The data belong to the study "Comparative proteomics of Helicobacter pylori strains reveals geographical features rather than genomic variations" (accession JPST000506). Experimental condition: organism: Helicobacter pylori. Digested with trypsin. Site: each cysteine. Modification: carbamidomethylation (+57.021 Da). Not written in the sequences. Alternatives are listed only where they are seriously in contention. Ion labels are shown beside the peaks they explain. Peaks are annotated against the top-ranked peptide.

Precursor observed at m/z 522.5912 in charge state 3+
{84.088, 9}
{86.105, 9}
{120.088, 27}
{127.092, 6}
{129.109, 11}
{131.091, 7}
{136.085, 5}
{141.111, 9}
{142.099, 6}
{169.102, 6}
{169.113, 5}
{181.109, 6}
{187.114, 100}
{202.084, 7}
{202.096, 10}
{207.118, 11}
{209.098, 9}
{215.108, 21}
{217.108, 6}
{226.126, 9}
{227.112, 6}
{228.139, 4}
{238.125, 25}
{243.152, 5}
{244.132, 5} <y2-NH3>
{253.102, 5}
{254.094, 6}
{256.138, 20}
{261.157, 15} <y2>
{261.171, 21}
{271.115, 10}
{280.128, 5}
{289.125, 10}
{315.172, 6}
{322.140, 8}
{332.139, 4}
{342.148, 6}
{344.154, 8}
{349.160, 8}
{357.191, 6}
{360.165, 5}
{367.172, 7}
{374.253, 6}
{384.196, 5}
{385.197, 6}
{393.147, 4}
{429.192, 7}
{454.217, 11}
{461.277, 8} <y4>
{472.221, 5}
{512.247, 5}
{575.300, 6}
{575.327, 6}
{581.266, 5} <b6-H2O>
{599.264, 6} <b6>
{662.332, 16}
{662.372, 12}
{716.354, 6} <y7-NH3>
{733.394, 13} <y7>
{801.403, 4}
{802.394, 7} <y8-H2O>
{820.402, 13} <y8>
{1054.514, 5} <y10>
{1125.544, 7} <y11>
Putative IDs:
- DVEPASFSASNSINK (confidence 90%)
PTMs: none
Elemental formula: C66H104N18O26
Calculated mass: 1564.7369 Da
Explained intensity: 14%
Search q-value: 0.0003
Measured neutral mass: 1564.752 Da